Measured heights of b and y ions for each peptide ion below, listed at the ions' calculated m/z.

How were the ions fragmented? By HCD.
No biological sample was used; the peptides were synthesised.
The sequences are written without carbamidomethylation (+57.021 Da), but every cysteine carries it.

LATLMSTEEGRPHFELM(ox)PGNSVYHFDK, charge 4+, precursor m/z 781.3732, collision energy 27
147.113 6 y1
185.128 26 b2
286.176 23 b3
355.169 4 y5²⁺
399.260 4 b4
409.208 6 y3
546.267 4 y4
582.278 38 y10²⁺
709.330 27 y5
772.365 34 b21³⁺
776.859 22 y13²⁺
808.399 6 y6
850.393 9 y14²⁺
850.409 9 b15²⁺
865.064 28 y22³⁺
895.431 19 y7
908.744 62 y23³⁺
946.439 19 y24³⁺
967.449 5 y16²⁺
980.121 27 y25³⁺
980.469 100 b17²⁺
1003.800 17 y26³⁺
1009.474 14 y8
1057.506 7 b19²⁺
1066.495 13 y9
1163.548 45 y10
1253.576 6 y21²⁺

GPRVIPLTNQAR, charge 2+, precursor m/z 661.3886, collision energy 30
155.081 2 b2
175.119 39 y1
311.183 22 b3
410.251 4 b4
474.785 3 b9²⁺
488.258 4 y4
506.301 14 y9²⁺
523.335 27 b5
538.814 5 b10²⁺
584.352 11 y10²⁺
632.878 10 y11²⁺
733.472 12 b7
799.442 100 y7
834.520 8 b8
912.526 33 y8
948.562 10 b9
1011.595 39 y9
1076.621 4 b10
1147.658 18 b11

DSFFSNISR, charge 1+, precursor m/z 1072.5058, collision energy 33
175.119 21 y1
262.151 6 y2
350.135 12 b3
375.235 5 y3
489.278 4 y4
497.203 10 b4
576.310 4 y5
584.235 7 b5
698.278 6 b6
723.378 3 y6
811.362 8 b7
870.447 4 y7
957.479 100 y8

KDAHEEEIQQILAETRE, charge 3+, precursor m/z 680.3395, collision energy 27
148.060 17 y1
304.162 1 y2
359.690 4 y6²⁺
405.209 13 y3
416.232 2 y7²⁺
420.180 8 b7²⁺
452.225 4 b4
476.722 10 b8²⁺
480.261 3 y8²⁺
534.252 21 y4
540.751 35 b9²⁺
544.291 2 y9²⁺
581.268 4 b5
604.781 89 b10²⁺
605.289 100 y5
661.323 45 b11²⁺
710.310 3 b6
717.865 10 b12²⁺
718.373 92 y6
753.383 4 b13²⁺
831.457 26 y7
839.353 12 b7
898.445 9 y15²⁺
946.479 4 b16²⁺
952.437 16 b8
959.516 19 y8
1080.496 12 b9
1087.574 4 y9
1208.554 4 b10
1321.638 2 b11